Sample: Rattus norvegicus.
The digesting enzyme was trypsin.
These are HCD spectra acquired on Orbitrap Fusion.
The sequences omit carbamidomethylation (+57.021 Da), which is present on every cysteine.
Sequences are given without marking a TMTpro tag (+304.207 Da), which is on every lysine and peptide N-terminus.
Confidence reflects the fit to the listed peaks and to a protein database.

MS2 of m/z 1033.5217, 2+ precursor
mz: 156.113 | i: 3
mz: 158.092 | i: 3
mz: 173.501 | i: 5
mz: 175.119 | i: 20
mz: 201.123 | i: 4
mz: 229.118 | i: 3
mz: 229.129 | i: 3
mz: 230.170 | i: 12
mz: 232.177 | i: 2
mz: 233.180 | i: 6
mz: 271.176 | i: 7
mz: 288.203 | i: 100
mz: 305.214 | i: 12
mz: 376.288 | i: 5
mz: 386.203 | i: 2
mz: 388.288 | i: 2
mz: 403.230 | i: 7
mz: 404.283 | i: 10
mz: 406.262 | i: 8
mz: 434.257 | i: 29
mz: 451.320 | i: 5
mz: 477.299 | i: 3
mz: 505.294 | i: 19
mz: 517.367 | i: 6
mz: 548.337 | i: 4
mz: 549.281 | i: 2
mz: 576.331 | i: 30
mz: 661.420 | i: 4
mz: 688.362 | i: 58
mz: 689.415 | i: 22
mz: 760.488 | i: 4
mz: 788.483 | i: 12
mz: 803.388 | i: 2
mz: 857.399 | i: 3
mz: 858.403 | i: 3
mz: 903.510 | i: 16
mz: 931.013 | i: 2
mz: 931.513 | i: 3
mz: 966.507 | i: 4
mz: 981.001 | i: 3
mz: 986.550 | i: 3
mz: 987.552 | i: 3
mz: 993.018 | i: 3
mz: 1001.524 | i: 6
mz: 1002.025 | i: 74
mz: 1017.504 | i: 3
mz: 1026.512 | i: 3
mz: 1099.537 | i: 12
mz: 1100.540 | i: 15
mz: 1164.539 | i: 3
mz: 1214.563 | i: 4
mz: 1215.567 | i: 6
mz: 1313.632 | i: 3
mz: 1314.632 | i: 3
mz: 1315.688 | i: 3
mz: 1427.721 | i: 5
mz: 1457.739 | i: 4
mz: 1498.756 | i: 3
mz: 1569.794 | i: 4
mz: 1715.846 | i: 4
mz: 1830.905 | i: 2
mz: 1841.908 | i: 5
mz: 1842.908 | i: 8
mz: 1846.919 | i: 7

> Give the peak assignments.
y_1	175.119
y_2	288.203
y_3	403.230
y_6	688.362
y_7	803.388
b_1	434.257
b_2	505.294
b_3	576.331
b_4	689.415
b_5	788.483
b_6	903.510
y_1-17	158.092
y_2-17	271.176
y_3-17	386.203
y_10-64	1099.537
y_11-64	1214.563
y_12-64	1313.632
b_7-64	986.550
a_1	406.262
a_2	477.299
a_3	548.337
a_4	661.420
a_5	760.488
precursor-64^2	1001.524
internal-VE-28	201.123
internal-VE	229.118
tag ion	305.214
b_7-64 13C	987.552
y_10-64 13C	1100.540
y_11-64 13C	1215.567
y_12-64 13C	1314.632

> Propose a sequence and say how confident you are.
EAALVDM[+15.9949]VNDGVEDLR
P(correct): 0.99
Runners-up: nothing close

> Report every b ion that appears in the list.
b1, b2, b3, b4, b5 and b6.

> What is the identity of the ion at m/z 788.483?
m/z 788.483 = b_5; the first 5 residues (EAALV), charge 1+.

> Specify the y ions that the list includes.
y1, y2, y3, y6 and y7.

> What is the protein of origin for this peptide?
Glutathione S-transferase P (Gstp1, P04906), residues 86 to 101 (not unique: other genes encoding it, 1).